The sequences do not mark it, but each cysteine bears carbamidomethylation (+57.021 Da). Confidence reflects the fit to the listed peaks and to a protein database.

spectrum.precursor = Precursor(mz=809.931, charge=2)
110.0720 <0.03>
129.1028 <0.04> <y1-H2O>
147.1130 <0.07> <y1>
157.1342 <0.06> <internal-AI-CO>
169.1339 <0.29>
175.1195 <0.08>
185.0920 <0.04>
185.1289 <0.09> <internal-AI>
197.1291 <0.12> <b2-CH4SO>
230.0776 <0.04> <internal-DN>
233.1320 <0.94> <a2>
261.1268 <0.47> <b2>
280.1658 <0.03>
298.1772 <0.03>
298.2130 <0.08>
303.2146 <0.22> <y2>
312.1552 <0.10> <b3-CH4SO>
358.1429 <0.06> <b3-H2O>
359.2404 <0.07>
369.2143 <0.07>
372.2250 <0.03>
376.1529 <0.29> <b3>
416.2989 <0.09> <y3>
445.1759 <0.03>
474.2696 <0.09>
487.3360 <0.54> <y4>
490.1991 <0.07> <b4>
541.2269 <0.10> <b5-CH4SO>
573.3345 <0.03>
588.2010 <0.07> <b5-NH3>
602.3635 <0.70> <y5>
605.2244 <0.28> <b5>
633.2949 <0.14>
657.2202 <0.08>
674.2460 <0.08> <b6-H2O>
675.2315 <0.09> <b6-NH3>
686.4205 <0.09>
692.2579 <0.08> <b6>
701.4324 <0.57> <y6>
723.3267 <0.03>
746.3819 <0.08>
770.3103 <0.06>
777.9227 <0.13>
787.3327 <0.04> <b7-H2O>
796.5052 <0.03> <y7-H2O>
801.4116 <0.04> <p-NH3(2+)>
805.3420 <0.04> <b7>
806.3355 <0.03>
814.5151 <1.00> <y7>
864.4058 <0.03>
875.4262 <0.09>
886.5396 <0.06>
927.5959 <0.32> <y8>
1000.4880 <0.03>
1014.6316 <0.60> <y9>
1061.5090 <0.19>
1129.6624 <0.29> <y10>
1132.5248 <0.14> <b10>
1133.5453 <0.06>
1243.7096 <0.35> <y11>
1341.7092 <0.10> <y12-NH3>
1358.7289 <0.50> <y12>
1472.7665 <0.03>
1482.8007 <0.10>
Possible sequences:
- M(ox)LDNDSILVDAIRK - confident, 99%
Modified residues: oxidation on M1
Monoisotopic mass: 1617.8396 Da
Taxon: Homo sapiens
Observed mass: 1617.847 Da
Order not fixed by the main ion series: M1-L2

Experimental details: Taxon: Homo sapiens. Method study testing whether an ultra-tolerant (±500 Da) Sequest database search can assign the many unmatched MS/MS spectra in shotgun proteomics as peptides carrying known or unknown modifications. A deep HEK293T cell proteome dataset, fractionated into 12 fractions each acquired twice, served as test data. Sample conditions: strain: HEK293T; material: cells; method: Q Exactive, data-dependent MS/MS. Proteolysis: trypsin. Acquired with HCD fragmentation.